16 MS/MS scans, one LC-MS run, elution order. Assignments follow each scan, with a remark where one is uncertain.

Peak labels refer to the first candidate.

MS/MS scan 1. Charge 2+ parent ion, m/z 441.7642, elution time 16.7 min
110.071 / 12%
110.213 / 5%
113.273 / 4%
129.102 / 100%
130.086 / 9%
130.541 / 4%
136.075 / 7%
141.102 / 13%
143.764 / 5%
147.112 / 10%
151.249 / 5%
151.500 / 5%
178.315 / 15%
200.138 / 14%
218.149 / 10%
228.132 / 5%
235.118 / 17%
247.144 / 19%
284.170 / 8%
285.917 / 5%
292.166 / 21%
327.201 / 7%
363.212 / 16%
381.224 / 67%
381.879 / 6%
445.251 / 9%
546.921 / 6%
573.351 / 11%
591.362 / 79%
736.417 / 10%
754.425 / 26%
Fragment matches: [(147.112, "y(1)"), (284.170, "y(2)"), (381.224, "y(3)"), (591.362, "y(5)"), (754.425, "y(6)"), (292.166, "b(2)"), (736.417, "b(6)"), (129.102, "y(1)-H2O"), (130.086, "y(1)-NH3"), (363.212, "y(3)-H2O"), (235.118, "internal PH"), (110.071, "H immonium"), (136.075, "Y immonium")]
Hits:
1) KYPLPHK | 90%
PTMs: none
Monoisotopic mass: 881.5123 Da
Explained intensity: 72%
Neutral mass: 881.514 Da

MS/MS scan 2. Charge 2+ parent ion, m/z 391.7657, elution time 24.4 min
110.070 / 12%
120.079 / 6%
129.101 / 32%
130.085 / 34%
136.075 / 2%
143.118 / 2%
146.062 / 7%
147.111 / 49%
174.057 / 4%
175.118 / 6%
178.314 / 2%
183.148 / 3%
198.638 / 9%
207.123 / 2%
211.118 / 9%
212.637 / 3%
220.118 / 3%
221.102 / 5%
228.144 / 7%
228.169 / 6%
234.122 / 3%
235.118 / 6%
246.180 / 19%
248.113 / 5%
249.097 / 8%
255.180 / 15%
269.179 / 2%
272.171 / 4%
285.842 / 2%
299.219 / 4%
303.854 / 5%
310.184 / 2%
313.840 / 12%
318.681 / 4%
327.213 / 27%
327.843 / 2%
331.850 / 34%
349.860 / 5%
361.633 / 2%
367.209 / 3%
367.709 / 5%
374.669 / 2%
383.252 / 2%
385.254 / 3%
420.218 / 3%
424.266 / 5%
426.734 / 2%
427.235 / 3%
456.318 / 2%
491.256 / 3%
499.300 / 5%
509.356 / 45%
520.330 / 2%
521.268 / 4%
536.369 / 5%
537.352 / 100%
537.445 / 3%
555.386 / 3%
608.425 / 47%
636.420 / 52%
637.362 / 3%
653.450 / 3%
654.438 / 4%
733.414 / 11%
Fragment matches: [(147.111, "y(1)"), (246.180, "y(2)"), (456.318, "y(4)"), (555.386, "y(5)"), (228.144, "b(2)"), (327.213, "b(3)"), (424.266, "b(4)"), (212.637, "b(4)²⁺"), (537.352, "b(5)"), (269.179, "b(5)²⁺"), (636.420, "b(6)"), (129.101, "y(1)-H2O"), (130.085, "y(1)-NH3"), (228.169, "y(2)-H2O"), (211.118, "b(2)-NH3"), (310.184, "b(3)-NH3"), (520.330, "b(5)-NH3"), (299.219, "a(3)"), (509.356, "a(5)"), (608.425, "a(6)"), (383.252, "precursor-NH3²⁺")]
Hits:
1) ARVPIVK | 55%
Neutral mass: 781.517 Da

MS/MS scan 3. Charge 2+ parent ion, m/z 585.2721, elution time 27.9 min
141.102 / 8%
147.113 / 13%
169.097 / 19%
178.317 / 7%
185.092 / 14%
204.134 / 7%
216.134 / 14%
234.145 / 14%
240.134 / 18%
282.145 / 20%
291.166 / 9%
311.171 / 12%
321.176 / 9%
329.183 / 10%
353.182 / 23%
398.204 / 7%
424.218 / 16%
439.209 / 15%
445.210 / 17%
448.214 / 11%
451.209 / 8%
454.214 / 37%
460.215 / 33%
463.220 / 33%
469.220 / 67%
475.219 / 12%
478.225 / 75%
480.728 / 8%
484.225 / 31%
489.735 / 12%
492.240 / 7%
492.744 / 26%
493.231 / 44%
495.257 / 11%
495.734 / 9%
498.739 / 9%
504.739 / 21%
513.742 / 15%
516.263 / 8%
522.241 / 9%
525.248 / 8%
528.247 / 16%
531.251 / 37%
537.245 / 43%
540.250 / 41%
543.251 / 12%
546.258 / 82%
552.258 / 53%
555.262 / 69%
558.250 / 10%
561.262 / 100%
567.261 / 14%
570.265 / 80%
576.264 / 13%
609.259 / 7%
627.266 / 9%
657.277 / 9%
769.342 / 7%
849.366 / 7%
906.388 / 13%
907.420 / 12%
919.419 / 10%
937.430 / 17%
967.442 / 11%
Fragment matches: none made
Hits: no peptide assigned
Neutral mass: 1168.530 Da

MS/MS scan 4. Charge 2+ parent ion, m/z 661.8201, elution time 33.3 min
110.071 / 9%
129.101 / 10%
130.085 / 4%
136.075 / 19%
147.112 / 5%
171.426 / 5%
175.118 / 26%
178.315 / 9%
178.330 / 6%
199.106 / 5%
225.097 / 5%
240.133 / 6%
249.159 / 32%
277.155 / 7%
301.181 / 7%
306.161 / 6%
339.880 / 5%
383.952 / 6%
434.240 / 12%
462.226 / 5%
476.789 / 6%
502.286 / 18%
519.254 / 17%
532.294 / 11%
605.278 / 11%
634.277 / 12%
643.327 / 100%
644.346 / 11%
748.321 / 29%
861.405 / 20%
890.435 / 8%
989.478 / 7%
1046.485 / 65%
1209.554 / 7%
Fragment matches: none made
Hits: unknown
Neutral mass: 1321.626 Da

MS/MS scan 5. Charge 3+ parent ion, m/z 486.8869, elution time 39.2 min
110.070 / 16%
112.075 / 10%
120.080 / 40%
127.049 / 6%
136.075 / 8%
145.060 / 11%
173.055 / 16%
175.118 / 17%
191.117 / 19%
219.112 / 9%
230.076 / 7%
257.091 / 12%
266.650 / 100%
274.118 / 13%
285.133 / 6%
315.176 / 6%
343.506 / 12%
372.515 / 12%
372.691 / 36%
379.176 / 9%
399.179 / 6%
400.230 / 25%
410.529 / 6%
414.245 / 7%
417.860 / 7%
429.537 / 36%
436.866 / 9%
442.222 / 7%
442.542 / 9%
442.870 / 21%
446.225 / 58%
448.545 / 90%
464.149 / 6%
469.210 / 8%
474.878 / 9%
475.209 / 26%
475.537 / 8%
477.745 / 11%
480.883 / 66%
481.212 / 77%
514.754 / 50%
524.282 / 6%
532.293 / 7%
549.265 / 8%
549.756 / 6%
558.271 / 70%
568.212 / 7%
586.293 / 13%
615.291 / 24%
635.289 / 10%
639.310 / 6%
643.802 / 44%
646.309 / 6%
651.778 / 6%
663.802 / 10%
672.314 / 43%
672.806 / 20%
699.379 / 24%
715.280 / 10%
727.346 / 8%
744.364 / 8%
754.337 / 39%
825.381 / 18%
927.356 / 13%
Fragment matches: none made
Hits: no confident match
Neutral mass: 1457.639 Da

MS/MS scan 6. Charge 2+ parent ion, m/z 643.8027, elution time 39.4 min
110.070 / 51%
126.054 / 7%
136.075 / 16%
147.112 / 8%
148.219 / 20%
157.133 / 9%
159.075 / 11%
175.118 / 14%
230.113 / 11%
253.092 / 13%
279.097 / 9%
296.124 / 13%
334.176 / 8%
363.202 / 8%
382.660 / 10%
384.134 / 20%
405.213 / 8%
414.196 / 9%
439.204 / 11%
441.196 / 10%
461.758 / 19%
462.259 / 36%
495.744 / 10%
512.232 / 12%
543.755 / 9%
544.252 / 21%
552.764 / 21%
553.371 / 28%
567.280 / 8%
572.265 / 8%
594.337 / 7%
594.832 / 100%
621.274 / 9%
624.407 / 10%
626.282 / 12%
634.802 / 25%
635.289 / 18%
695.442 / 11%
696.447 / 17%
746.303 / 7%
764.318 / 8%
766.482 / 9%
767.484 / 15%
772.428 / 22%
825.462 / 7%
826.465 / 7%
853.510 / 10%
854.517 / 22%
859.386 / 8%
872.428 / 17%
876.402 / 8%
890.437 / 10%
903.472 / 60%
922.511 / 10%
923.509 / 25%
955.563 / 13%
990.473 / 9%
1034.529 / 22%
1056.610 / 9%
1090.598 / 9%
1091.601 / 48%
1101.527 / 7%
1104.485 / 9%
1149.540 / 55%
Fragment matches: none made
Hits: unidentified
Neutral mass: 1285.591 Da

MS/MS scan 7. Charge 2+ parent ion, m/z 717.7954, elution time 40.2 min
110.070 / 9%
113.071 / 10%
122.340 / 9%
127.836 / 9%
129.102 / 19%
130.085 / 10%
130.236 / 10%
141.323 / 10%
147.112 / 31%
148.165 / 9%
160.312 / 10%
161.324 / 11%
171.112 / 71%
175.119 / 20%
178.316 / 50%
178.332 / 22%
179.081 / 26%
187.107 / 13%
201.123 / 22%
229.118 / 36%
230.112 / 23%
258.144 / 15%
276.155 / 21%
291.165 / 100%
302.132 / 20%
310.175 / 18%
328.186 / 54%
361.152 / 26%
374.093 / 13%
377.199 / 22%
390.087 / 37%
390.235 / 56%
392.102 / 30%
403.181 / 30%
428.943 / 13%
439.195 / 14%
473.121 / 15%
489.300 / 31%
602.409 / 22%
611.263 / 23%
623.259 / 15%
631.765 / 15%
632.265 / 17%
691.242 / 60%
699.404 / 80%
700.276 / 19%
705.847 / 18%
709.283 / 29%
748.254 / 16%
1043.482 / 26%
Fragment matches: none made
Hits: no peptide assigned
Neutral mass: 1433.576 Da

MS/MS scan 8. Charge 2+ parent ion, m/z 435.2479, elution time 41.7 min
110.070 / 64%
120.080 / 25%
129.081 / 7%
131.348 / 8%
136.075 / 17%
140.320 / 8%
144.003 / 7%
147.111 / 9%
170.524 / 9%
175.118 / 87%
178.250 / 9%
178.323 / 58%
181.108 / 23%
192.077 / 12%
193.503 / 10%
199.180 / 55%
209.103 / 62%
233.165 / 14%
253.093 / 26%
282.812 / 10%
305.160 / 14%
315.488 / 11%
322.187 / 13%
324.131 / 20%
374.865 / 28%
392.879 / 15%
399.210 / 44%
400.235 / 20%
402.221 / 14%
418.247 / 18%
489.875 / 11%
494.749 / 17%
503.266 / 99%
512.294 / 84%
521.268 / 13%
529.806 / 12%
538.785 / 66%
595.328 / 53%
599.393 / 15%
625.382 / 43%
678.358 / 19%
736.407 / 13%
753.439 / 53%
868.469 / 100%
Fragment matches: none made
Hits: unidentified
Neutral mass: 868.481 Da

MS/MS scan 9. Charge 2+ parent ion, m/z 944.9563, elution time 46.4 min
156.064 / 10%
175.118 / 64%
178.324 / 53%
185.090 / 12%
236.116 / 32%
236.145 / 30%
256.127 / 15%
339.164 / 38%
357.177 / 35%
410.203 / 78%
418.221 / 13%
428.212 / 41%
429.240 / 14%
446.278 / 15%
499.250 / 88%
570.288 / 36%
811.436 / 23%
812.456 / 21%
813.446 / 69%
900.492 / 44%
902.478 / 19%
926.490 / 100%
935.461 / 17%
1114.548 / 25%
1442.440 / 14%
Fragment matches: none made
Hits: unknown
Neutral mass: 1887.898 Da

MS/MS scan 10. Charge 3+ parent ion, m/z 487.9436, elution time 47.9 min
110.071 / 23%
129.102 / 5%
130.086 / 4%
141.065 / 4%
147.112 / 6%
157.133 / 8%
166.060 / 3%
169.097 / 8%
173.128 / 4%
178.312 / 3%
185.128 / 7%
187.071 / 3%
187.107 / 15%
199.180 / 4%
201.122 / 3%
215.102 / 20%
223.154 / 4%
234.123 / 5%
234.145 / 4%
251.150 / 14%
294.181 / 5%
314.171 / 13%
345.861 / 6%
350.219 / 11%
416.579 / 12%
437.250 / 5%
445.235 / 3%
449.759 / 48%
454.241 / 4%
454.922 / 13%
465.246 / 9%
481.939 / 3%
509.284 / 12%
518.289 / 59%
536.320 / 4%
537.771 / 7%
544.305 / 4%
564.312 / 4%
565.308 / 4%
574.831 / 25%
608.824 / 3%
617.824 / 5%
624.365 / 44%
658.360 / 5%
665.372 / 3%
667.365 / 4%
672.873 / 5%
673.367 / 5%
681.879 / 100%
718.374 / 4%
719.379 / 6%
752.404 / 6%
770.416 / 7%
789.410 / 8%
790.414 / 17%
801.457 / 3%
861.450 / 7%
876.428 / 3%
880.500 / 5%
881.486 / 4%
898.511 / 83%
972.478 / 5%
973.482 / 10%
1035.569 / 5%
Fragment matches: none made
Hits: unassigned
Neutral mass: 1460.809 Da

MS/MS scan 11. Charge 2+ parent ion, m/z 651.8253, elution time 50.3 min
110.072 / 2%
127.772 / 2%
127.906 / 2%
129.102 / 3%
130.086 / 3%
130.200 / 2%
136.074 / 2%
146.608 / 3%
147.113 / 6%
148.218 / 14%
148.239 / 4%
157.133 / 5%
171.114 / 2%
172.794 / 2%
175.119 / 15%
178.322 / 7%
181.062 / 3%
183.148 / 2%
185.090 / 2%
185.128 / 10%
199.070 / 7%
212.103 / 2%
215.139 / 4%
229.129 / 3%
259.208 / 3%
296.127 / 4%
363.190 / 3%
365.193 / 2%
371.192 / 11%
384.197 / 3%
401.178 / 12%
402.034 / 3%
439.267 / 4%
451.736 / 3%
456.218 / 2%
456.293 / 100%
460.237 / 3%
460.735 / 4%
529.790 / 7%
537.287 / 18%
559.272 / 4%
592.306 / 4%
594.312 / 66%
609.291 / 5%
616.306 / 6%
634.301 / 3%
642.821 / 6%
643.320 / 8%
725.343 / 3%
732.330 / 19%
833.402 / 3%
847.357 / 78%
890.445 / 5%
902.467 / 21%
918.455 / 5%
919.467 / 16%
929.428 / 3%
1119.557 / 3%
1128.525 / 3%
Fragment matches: [(175.119, "y(1)"), (456.293, "y(4)"), (902.467, "y(8)"), (451.736, "y(8)²⁺"), (529.790, "y(9)²⁺"), (594.312, "y(10)²⁺"), (401.178, "b(3)"), (732.330, "b(6)"), (847.357, "b(7)"), (1128.525, "b(10)"), (229.129, "y(2)-NH3"), (439.267, "y(4)-NH3"), (642.821, "precursor-H2O²⁺"), (157.133, "internal LA-CO"), (185.090, "internal PS"), (185.128, "internal LA"), (643.320, "precursor-H2O²⁺ iso1")]
Hits:
1) DERPSFDPLAR | 95%
PTMs: none
Monoisotopic mass: 1301.6364 Da
Explained intensity: 66%
Neutral mass: 1301.636 Da

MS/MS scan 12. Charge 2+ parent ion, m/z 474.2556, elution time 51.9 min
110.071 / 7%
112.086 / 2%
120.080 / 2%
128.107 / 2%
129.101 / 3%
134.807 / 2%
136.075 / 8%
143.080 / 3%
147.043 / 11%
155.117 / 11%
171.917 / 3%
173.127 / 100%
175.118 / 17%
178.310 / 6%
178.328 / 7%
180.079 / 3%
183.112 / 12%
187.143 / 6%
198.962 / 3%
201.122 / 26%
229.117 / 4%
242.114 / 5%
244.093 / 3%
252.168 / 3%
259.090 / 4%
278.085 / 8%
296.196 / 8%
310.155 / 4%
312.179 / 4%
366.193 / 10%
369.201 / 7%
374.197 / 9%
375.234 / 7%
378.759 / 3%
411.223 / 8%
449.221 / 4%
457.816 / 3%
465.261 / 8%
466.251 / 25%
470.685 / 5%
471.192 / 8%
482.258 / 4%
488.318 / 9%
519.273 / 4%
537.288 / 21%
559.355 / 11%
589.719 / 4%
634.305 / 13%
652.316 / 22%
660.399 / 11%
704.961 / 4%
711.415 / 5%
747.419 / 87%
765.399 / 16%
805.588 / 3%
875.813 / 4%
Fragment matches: none made
Hits: not identified
Neutral mass: 946.497 Da

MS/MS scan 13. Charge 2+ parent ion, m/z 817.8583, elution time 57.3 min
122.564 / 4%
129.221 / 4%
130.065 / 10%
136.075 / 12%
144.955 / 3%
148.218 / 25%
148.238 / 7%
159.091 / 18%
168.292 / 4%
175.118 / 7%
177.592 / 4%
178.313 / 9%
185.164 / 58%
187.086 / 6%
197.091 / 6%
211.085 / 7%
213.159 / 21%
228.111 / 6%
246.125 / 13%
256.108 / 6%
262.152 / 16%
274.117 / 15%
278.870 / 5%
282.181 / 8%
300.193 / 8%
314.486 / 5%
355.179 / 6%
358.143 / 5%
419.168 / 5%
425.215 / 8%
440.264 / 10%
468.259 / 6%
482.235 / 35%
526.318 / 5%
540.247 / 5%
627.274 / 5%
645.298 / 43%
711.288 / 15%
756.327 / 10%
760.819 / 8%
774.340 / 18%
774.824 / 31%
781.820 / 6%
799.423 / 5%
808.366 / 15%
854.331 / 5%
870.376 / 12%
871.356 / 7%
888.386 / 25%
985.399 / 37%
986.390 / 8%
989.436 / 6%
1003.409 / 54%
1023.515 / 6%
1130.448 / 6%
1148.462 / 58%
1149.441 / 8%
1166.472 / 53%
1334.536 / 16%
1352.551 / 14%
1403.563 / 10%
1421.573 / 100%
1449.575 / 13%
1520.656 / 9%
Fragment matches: none made
Hits: no confident match
Neutral mass: 1633.702 Da

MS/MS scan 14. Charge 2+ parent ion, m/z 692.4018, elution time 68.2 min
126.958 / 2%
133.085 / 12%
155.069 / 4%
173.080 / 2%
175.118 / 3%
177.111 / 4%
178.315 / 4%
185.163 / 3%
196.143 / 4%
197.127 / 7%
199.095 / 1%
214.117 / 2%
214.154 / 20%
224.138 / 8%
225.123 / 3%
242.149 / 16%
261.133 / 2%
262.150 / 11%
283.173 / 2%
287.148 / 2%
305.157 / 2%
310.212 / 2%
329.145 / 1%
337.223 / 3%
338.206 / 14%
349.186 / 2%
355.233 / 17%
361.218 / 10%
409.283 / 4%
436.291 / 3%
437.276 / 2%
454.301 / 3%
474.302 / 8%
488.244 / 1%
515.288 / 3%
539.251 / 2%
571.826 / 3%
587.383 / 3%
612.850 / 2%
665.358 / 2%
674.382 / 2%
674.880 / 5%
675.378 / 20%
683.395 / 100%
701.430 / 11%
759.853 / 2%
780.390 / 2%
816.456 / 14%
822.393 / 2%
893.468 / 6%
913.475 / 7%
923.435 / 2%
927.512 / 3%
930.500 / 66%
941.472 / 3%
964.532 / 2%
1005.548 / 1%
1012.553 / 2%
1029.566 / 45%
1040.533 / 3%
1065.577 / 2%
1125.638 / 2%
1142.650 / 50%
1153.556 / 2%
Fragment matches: none made
Hits: unknown
Neutral mass: 1382.789 Da

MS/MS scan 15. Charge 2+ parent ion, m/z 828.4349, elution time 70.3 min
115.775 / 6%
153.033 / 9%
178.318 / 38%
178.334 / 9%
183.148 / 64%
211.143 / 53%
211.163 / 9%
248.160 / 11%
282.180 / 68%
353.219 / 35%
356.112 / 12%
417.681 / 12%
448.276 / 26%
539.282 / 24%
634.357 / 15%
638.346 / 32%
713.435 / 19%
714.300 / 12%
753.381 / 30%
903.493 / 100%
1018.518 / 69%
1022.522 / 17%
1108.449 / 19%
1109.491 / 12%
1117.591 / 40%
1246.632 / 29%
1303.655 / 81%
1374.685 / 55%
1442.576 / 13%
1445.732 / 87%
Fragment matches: [(248.160, "y(2)"), (448.276, "y(4)"), (634.357, "y(5)"), (903.493, "y(8)"), (1018.518, "y(9)"), (1117.591, "y(10)"), (1246.632, "y(11)"), (1303.655, "y(12)"), (1374.685, "y(13)"), (1445.732, "y(14)"), (211.143, "b(2)"), (282.180, "b(3)"), (353.219, "b(4)"), (539.282, "b(6)"), (638.346, "b(7)"), (753.381, "b(8)"), (1022.522, "b(11)"), (183.148, "a(2)")]
Hits:
1) PLAAGEVDPTAWSLTK | 90%
PTMs: none
Monoisotopic mass: 1654.8566 Da
Explained intensity: 83%
Neutral mass: 1654.855 Da

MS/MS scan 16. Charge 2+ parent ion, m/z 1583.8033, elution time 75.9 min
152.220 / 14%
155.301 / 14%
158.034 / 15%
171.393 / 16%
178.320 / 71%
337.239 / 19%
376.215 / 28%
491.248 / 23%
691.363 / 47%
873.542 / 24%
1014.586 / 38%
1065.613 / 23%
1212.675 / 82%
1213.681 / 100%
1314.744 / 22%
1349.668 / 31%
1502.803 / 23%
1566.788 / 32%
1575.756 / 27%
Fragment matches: [(376.215, "y(4)"), (491.248, "y(5)"), (691.363, "y(7)"), (1014.586, "y(10)"), (1212.675, "y(12)"), (1213.681, "y(12) iso1")]
Hits:
1) GVISNPTLTTYSSADSATSTPTPLITVDASAK | 60%
Neutral mass: 3165.592 Da

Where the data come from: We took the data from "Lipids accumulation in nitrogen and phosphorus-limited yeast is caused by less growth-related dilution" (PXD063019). The study covers Yarrowia lipolytica and Rhodotorula toruloides. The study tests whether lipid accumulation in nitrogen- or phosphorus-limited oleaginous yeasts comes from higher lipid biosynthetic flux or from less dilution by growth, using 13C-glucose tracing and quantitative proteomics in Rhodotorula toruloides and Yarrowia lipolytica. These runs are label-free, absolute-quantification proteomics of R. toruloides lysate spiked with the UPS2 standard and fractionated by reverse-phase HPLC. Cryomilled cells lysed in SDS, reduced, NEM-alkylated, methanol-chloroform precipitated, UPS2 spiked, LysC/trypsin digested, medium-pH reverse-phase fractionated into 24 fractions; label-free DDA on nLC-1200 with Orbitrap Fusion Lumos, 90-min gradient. Sample details: strain: IFO0880; material: cells; method: label-free data-dependent acquisition, Orbitrap Fusion Lumos. Cleaved with trypsin. The data were collected using HCD fragmentation.